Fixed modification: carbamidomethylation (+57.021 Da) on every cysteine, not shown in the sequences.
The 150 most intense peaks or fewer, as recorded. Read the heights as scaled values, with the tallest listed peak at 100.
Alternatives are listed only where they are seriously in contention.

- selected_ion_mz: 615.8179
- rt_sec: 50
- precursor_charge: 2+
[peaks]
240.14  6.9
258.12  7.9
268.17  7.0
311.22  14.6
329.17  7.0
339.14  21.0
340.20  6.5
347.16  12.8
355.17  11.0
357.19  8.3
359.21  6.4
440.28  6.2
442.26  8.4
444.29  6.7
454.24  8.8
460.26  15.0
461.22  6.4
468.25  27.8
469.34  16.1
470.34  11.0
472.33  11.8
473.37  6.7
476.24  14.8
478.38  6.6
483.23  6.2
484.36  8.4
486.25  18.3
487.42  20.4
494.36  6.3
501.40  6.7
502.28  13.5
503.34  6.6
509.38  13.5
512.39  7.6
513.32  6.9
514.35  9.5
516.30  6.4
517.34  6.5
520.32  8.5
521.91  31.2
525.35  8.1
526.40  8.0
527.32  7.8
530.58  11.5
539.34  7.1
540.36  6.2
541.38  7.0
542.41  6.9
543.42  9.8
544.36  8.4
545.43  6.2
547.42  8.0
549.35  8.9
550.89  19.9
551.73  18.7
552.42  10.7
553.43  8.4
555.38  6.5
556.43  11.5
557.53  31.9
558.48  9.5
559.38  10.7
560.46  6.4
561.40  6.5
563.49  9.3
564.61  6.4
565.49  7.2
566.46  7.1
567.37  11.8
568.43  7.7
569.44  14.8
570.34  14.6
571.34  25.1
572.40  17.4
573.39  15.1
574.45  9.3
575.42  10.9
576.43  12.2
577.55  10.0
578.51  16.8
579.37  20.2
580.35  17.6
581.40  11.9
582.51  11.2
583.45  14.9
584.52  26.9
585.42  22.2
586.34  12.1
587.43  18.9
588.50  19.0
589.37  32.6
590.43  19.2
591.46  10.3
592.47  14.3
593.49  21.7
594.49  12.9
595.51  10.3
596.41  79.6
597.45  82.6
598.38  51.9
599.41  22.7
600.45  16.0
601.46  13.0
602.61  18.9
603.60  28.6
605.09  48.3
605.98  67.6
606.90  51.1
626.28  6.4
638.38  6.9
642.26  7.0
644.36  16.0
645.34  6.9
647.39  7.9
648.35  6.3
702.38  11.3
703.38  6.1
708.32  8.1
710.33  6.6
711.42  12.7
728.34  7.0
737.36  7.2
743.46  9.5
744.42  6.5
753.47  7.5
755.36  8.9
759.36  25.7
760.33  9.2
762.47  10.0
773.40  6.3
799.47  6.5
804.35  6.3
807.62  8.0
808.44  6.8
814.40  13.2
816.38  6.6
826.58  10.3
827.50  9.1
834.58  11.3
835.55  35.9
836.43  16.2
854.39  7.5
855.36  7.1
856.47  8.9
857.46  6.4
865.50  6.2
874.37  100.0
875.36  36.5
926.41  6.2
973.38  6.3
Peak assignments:
- b3-H2O, 240.14
- b3, 258.12
- b4-H2O, 339.14
- y3, 347.16
- b4, 357.19
- a5, 444.29
- b5-H2O, 454.24
- b5, 472.33
- y4, 476.24
- y5, 589.37
- b7, 642.26
- y6, 702.38
- y6 iso1, 703.38
- b8-H2O, 737.36
- b8, 755.36
- y7, 759.36
- y7 iso1, 760.33
- y8, 874.37
- y8 iso1, 875.36
- y9, 973.38
Candidates, best first:
1) IGSVN[Deamidated]GLLEGDR	98%
Monoisotopic mass: 1229.6252 Da; Mass error: -3.2 ppm; Cleavages seen: 7 of 11; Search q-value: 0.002; Order taken from the database: I1-S3, G10-R12

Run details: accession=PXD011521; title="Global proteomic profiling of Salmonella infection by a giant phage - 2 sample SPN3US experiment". Cells pelleted and boiled in SDS buffer; SDS-PAGE with six gel slices per lane; TCEP reduction, iodoacetamide alkylation, trypsin digestion; label-free HPLC-ESI-MS/MS on an LTQ Orbitrap Velos Pro. Protein cleavage by trypsin. Measurements were performed with LTQ Orbitrap Velos as the instrument. The fragment scans are low resolution (about ±0.5 m/z).